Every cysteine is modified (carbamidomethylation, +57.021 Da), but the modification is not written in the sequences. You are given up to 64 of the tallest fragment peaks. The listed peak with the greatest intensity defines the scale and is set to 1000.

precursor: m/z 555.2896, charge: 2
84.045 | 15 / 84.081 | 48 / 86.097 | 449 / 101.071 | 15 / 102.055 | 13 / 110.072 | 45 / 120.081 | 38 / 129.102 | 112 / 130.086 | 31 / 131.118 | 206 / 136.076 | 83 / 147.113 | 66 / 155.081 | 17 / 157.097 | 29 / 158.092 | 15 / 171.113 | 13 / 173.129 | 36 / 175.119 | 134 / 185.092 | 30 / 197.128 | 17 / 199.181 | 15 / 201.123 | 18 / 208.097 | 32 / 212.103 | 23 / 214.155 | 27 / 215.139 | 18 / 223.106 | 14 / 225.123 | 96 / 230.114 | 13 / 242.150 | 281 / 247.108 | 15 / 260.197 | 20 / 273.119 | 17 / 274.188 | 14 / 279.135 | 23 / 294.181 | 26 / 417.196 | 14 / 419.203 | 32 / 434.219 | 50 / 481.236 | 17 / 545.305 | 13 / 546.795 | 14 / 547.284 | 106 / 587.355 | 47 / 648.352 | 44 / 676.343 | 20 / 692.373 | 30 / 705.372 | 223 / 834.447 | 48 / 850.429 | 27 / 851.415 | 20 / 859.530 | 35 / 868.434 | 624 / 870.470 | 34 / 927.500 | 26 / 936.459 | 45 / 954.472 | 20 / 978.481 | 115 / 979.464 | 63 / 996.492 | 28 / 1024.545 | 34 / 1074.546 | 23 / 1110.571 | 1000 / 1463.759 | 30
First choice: LQYGTLCVR (high)
Molecular formula: C48H80N14O14S | Theoretical neutral mass: 1108.5699 Da | Precursor error: -4.7 ppm | Share of listed intensity explained: 49% | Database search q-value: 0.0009 | Measured neutral mass: 1108.565 Da | Order not shown by the fragments: T5-L6
Fragment annotation: 84.045 -> Q-NH3 immonium | 86.097 -> L/I immonium | 101.071 -> Q immonium | 136.076 -> Y immonium | 158.092 -> y1-NH3 | 175.119 -> y1 | 197.128 -> internal TL-H2O | 214.155 -> a2 | 215.139 -> internal TL | 225.123 -> b2-NH3 | 242.150 -> b2 | 274.188 -> y2 | 417.196 -> y3-NH3 | 434.219 -> y3 | 648.352 -> y5 | 705.372 -> y6 | 850.429 -> y7-H2O | 851.415 -> y7-NH3 | 868.434 -> y7 | 978.481 -> y8-H2O | 979.464 -> y8-NH3 | 996.492 -> y8

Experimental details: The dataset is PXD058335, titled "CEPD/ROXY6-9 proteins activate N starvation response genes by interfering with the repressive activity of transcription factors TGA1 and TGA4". Material from Arabidopsis thaliana was analysed. Recorded for this sample: strain: Col-0; material: root; treatment: biotin 150 µM, 1 h; extract: streptavidin pull-down of biotinylated proteins. The enzyme used for digestion was trypsin. MS used: Q Exactive HF. Note that fragments of known charge are reported as if singly charged.